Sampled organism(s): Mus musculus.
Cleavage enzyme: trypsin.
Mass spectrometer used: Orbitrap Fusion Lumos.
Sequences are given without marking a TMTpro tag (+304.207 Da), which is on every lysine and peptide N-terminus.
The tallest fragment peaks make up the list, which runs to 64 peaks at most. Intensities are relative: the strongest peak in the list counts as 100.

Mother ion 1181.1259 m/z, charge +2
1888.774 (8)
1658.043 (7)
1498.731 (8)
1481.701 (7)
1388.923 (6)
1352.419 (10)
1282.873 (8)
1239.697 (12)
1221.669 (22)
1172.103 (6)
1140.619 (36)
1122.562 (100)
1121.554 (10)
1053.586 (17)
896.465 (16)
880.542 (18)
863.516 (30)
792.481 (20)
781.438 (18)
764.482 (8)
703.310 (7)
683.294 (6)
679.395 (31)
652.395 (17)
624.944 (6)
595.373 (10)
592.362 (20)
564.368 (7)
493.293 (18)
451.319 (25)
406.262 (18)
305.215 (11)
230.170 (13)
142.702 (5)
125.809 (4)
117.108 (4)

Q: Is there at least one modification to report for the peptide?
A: Yes, the peptide bears oxidation to kynurenine on W7.

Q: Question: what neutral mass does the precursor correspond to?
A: Multiplying (m/z − 1.00728) by 2 gives a neutral mass of 2360.237 Da.

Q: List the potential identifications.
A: TSVSLAW(kyn)SVPEDEGGSK
Match confidence: probable

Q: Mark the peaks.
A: 451.319 -> y1 +K, 595.373 -> y3 +GS, 652.395 -> y4 +G, 781.438 -> y5 +E, 896.465 -> y6 +D, 1122.562 -> y8 +PE, 1498.731 -> y11 +W(kyn)SV, 406.262 -> b1 +T, 493.293 -> b2 +S, 592.362 -> b3 +V, 679.395 -> b4 +S, 792.481 -> b5 +L, 863.516 -> b6 +A, 1053.586 -> b7 +W(kyn), 1140.619 -> b8 +S, 1239.697 -> b9 +V, 1481.701 -> y11-NH3, 1221.669 -> b9-H2O, 564.368 -> a3, 764.482 -> a5, 305.215 -> cleaved tag

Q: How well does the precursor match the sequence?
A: Calc. m/z 1181.1251, error +0.7 ppm.

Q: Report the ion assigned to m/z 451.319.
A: That's y1 at m/z 451.319, in other words the last residue (K), charge 1+.